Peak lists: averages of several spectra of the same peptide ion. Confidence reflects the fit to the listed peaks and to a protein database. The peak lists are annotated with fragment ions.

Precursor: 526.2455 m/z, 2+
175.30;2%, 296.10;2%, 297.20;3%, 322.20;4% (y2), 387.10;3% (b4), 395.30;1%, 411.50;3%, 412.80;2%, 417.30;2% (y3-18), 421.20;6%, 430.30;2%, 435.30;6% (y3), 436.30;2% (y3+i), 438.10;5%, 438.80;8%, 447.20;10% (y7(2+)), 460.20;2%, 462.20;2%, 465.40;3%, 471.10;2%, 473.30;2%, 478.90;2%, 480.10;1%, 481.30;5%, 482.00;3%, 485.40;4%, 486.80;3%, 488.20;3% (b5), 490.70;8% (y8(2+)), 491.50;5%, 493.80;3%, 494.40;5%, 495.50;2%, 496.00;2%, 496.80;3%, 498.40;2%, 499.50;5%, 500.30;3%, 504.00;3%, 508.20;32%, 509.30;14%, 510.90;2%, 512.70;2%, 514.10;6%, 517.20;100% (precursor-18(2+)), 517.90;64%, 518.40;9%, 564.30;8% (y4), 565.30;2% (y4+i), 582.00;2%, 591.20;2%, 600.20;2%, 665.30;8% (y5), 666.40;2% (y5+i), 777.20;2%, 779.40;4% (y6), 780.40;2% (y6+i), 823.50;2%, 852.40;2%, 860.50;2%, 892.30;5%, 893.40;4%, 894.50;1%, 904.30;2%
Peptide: ASNNTELM(+15.99)R
Confidence: 0.99
Formula: C40H70N14O17S; Share of listed intensity explained: 40%; Backbone bonds with an ion: 7 of 8

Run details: Species sampled: Schizosaccharomyces pombe. The fragments were produced by CID. Fragment m/z values are accurate only to about 0.5.